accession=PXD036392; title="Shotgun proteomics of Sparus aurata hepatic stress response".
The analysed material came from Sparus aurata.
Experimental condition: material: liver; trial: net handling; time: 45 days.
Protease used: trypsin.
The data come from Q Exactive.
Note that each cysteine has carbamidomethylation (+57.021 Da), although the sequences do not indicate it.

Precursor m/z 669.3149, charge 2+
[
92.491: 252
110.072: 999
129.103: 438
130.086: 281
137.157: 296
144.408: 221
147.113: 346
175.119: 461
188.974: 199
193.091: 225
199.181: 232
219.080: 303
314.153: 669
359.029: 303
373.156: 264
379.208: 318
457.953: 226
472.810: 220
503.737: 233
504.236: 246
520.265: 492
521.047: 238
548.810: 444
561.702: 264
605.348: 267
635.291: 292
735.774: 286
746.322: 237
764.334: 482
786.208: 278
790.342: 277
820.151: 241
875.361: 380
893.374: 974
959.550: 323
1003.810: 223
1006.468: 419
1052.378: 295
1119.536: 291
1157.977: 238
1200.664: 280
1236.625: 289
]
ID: MSLIEEDGCKR 0.99
Bond coverage: 7 of 10 | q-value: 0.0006 | Taxon: Sparus aurata
Explained peaks:
y1 175.119
b2 219.080
b3-H2O 314.153
y8(2+) 503.737
y8(2+)+i 504.236
y4 520.265
y5 635.291
y6-H2O 746.322
y6 764.334
y7-H2O 875.361
y7 893.374
y8 1006.468
y9 1119.536